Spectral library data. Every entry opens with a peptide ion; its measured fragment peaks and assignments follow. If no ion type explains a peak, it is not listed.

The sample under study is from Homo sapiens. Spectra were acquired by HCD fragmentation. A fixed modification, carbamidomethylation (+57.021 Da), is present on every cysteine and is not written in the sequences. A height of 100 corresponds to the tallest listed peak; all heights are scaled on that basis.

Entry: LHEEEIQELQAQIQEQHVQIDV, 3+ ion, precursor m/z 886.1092
200.1021	16	QA internal
229.1182	23	ID internal
233.1126	46	y2
242.1495	25	IQ internal
251.1495	25	b2
258.1079	11	QE internal
328.1597	7	QAQ internal
346.1964	11	y3
371.1913	11	EIQ internal
380.1920	14	b3
440.2133	11	b7++
504.7339	30	b8++
509.2341	9	b4
561.2719	11	b9++
625.3027	13	b10++
638.2761	37	b5
660.8261	22	b11++
710.3844	15	y6
723.3675	7	a6
751.3594	59	b6
879.4172	47	b7
967.4772	16	y8
980.4656	7	a8
1008.4612	100	b8
1042.4966	8	b17++
1077.5319	9	y9-H2O
1078.5212	21	y9-NH3
1095.5378	20	y9
1121.5444	54	b9
1156.0625	16	b19++
1156.5652	30	b19++ isotope
1191.5894	8	y10-NH3
1208.6212	21	y10
1249.6068	27	b10
1320.6406	26	b11
1336.6742	8	y11
1407.7222	17	y12
1448.7059	17	b12
1561.7904	8	b13
P(correct): 0.99

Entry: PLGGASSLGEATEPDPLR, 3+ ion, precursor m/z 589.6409
141.0670	2	AS-H2O internal
155.0827	6	AT-H2O internal
159.0773	2	AS internal
173.0934	2	AT internal
175.1202	16	y1
183.1504	17	a2
185.0934	4	PD-CO internal
187.0727	14	GE internal
203.1042	4	TE-CO internal
211.1465	8	b2
213.0892	8	PD internal
231.0993	6	TE internal
258.1095	2	GEA internal
268.1680	2	b3
271.1779	1	y2-NH3
299.1730	14	y5++
367.2468	2	y3-H2O
368.2326	8	y3-NH3
371.1971	2	LGEA internal
385.2582	98	y3
396.2281	8	b5
465.2471	2	b6-H2O
483.2591	12	b6
500.2860	5	y4
542.2949	2	a7
552.2816	10	b7-H2O
570.2943	8	b7
580.3138	2	y5-NH3
597.3400	100	y5
655.3799	1	a8
665.3645	10	b8-H2O
683.3751	8	b8
708.3738	2	y6-H2O
722.3905	4	b9-H2O
726.3831	14	y6
740.3912	7	b9
827.4304	28	y7
851.4278	2	b10-H2O
869.4441	14	b10
880.4595	6	y8-H2O
898.4736	11	y8
940.4809	5	b11
1023.5149	7	b12-H2O
1027.5176	2	y9
1066.5132	5	y10-H2O
1084.5337	6	y10
1085.5383	7	y10 isotope
P(correct): 0.99

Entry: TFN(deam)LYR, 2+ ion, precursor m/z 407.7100
120.0829	22	F immonium
136.0781	8	Y immonium
158.0970	5	y1-NH3
175.1217	25	y1
201.1266	2	N(deam)L-CO internal
221.1319	100	a2
229.1198	1	N(deam)L internal
249.1278	6	b2
249.1632	2	LY-CO internal
263.1061	1	FN(deam) internal
277.1589	1	LY internal
321.1599	14	y2-NH3
338.1870	8	y2
364.1557	4	b3
434.2462	2	y3-NH3
451.2742	41	y3
549.2784	5	y4-NH3
566.3023	84	y4
713.3731	11	y5
P(correct): 0.99